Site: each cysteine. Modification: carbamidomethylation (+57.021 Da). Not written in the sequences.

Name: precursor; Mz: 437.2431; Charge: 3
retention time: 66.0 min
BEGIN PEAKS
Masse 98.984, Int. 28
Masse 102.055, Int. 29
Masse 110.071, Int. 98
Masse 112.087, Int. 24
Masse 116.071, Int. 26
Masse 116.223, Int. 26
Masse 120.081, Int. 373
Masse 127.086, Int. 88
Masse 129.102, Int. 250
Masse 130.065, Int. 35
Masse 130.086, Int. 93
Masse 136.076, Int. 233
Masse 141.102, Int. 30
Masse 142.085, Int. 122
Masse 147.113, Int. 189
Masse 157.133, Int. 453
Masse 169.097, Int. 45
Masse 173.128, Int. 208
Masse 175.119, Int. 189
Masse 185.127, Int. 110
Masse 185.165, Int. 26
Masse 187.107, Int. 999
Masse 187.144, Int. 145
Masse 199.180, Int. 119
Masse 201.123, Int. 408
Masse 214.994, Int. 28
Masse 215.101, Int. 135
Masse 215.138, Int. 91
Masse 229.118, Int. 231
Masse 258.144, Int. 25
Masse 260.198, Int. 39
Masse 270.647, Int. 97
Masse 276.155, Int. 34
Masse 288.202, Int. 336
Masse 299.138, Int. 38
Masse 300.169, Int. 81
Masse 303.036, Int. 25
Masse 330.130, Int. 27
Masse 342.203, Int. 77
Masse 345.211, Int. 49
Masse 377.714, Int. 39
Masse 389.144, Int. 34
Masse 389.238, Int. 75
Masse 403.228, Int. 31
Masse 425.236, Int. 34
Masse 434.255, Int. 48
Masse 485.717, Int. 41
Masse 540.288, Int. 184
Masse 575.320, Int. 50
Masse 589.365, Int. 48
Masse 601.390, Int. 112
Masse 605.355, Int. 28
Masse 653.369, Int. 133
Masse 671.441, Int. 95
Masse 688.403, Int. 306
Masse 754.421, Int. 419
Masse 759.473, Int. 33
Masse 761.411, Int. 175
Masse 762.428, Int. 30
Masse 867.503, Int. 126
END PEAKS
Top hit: DVDLITIHDLR
Confidence: 99%
Modified residues: none | Molecular formula: C57H96N16O19 | Calculated mass: 1308.7038 Da | Precursor neutral mass: 1308.707 Da
Matched peaks:
110.071  imm H
112.087  imm R-NH3
175.119  y1
187.107  a2
215.101  b2
270.647  y4(2+)
288.202  y2
330.130  b3
342.203  int. DLI
377.714  y6(2+)
403.228  y3
434.255  y7(2+)
540.288  y4
653.369  y5
754.421  y6
867.503  y7

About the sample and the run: The sample was taken from Nasonia vitripennis. Protein cleavage by trypsin. The data come from Q Exactive HF.